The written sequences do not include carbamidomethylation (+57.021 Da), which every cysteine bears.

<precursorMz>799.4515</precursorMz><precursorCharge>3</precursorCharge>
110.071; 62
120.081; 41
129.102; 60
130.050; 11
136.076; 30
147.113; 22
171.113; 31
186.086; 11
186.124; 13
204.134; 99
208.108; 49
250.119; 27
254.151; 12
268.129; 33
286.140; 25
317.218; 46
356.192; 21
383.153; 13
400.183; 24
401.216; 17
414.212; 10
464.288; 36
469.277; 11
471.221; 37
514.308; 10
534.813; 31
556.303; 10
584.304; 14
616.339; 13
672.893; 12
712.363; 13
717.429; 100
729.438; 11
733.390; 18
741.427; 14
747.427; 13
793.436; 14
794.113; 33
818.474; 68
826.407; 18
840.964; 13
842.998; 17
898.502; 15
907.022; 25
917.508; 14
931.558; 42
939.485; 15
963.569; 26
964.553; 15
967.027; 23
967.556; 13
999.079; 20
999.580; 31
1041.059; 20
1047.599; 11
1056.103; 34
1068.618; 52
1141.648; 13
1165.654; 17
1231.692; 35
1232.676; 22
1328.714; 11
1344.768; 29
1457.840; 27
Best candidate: (+42.01)-DKNALQNIILYHLTPGVFIGK
Probability: 0.99
Other candidates: -
Modifications: acetylation on the N-terminus
Formula: C112H178N28O30
Theoretical neutral mass: 2395.3264 Da
Mass error: +2.6 ppm
Intensity explained: 85%
Backbone bonds with an ion: 18 of 20
Observed mass: 2395.333 Da
Annotated peaks: 110.07 -> imm H, 120.08 -> imm F, 129.10 -> y1-H2O, 130.05 -> a1, 136.08 -> imm Y, 147.11 -> y1, 171.11 -> internal IG, 186.09 -> internal NA, 186.12 -> y2-H2O, 204.13 -> y2, 254.15 -> internal PGV, 268.13 -> b2-H2O, 286.14 -> b2, 317.22 -> y3, 356.19 -> internal LQN, 383.15 -> b3-NH3, 400.18 -> b3, 401.22 -> internal PGVF, 414.21 -> internal LYH, 464.29 -> y4, 469.28 -> internal LQNI, 471.22 -> b4, 534.81 -> y10(2+), 584.30 -> b5, 616.34 -> y11(2+), 672.89 -> y12(2+), 712.36 -> b6, 717.43 -> y7, 729.44 -> y13(2+), 733.39 -> b12(2+), 793.44 -> precursor-H2O(3+), 818.47 -> y8, 826.41 -> b7, 843.00 -> y15(2+), 898.50 -> y16-NH3(2+), 907.02 -> y16(2+), 917.51 -> b16(2+), 931.56 -> y9, 939.49 -> b8, 963.57 -> y17(2+), 967.03 -> b17(2+), 999.08 -> y18(2+), 999.58 -> y18(2+) 13C, 1047.60 -> y19-NH3(2+), 1056.10 -> y19(2+), 1068.62 -> y10, 1165.65 -> b10, 1231.69 -> y11, 1328.71 -> b11, 1344.77 -> y12, 1457.84 -> y13

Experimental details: Taxon: Homo sapiens. The protease used was trypsin. The peptide ions were fragmented by HCD.